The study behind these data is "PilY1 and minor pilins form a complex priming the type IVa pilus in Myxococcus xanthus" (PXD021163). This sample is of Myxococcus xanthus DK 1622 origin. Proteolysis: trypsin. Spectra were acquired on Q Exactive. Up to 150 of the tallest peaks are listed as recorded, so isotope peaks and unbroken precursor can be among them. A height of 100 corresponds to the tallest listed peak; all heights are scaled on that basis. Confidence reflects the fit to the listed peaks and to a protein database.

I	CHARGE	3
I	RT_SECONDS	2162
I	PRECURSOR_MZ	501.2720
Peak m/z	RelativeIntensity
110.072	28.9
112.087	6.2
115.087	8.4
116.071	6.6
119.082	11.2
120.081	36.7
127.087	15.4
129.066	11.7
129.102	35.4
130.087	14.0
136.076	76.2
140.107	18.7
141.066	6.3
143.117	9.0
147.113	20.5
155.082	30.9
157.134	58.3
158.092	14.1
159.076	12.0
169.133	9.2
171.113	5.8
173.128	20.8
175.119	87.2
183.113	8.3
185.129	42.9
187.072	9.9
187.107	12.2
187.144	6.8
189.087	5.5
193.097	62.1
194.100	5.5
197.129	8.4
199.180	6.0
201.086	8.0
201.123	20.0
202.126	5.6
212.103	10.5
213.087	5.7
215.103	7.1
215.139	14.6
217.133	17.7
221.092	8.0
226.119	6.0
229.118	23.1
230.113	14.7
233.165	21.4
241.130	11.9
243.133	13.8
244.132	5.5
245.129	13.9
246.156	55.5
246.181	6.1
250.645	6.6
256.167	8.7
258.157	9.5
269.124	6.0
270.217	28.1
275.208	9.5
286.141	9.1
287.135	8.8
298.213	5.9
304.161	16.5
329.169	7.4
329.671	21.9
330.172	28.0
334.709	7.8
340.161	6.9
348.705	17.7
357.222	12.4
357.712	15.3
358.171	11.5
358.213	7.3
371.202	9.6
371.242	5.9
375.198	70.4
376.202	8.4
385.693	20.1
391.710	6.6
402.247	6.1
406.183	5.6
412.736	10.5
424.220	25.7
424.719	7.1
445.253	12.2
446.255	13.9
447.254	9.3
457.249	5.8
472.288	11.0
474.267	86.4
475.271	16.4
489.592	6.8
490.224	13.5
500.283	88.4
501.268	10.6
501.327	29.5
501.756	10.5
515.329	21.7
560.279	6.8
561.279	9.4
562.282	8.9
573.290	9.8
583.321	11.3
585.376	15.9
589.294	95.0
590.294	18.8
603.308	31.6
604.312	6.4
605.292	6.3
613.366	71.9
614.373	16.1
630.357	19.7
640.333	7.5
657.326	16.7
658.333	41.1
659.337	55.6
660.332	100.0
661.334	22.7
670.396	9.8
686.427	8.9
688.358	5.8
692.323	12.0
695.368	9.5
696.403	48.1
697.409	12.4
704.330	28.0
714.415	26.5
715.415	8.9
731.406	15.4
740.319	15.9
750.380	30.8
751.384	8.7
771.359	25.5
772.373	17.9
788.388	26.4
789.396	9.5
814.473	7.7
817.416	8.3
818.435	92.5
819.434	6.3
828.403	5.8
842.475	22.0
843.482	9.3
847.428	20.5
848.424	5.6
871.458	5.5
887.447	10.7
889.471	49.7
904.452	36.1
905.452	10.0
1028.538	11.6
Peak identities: 175.119 -> y1 +R | 304.161 -> y2 +E | 375.198 -> y3 +A | 474.267 -> y4 +V | 589.294 -> y5 +D | 660.332 -> y6 +A | 788.388 -> y7 +Q | 258.157 -> b2 +TR | 371.242 -> b3 +L | 250.645 -> b4++ +E | 613.366 -> b5 +L | 714.415 -> b6 +T | 357.712 -> b6++ | 842.475 -> b7 +Q | 1028.538 -> b9 +AD | 158.092 -> y1-NH3 | 287.135 -> y2-NH3 | 358.171 -> y3-NH3 | 771.359 -> y7-NH3 | 385.693 -> y7-H2O++ | 241.130 -> b2-NH3 | 696.403 -> b6-H2O | 348.705 -> b6-H2O++ | 412.736 -> b7-H2O++ | 585.376 -> a5 | 814.473 -> a7 | 501.268 -> precursor+++ | 286.141 -> int ADV | 112.087 -> R-NH3 immonium | 358.213 -> b6++ isotope | 376.202 -> y3 isotope | 475.271 -> y4 isotope | 590.294 -> y5 isotope | 614.373 -> b5 isotope | 661.334 -> y6 isotope | 697.409 -> b6-H2O isotope | 715.415 -> b6 isotope | 789.396 -> y7 isotope | 843.482 -> b7 isotope
Hits:
* TRLELTQADVAER (0.99)
Modified residues: none | Formula: C62H108N20O23 | Monoisotopic mass: 1500.7896 Da | Mass error: +3.0 ppm | Intensity explained: 34% | Bond coverage: 11 of 12 | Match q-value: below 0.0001 | From protein: DNA-binding protein (MXAN_0228, Q1DFR3) | Organism: Myxococcus xanthus | Stretches of unproven order: T1-R2
Probably mixed in: PGPFIEDAR [z=2] - 155.082 -> b2 | 246.156 -> y2 | 490.224 -> y4 | 603.308 -> y5 | 750.380 -> y6 | 847.428 -> y7 | 904.452 -> y8